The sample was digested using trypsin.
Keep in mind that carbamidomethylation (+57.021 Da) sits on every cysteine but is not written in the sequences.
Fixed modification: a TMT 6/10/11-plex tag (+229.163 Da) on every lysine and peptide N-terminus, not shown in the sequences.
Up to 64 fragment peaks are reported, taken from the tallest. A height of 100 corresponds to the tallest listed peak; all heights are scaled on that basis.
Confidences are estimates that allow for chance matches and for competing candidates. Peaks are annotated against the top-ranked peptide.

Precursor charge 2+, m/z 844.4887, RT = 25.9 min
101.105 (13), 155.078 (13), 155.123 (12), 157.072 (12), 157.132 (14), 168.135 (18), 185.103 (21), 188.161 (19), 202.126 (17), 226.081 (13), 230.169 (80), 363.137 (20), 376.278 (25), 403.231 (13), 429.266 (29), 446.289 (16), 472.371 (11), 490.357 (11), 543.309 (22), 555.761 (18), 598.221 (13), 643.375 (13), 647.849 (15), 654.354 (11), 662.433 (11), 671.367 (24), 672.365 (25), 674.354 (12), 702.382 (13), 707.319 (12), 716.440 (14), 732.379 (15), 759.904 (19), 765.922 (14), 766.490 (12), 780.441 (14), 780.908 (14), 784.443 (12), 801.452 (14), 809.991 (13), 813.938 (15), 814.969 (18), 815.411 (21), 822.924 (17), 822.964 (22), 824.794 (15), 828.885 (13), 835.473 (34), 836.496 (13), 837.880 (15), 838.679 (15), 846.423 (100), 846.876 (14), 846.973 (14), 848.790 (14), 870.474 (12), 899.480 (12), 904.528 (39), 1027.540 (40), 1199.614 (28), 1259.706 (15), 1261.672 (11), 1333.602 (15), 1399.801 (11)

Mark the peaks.
* 230.169 = cleaved tag
* 376.278 = y1
* 429.266 = b2
* 543.309 = b3
* 643.375 = a4
* 654.354 = b4-NH3
* 671.367 = b4
* 784.443 = b5
* 835.473 = p-H2O++
* 904.528 = y6
* 1027.540 = b7
* 1199.614 = b9
* 1259.706 = y9

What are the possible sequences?
- AQNQLNEATLK, secure, 99%

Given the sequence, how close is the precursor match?
Compared with the calculated m/z (844.4908), the error amounts to -2.5 ppm.

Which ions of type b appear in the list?
b2, b3, b4, b5, b7 and b9.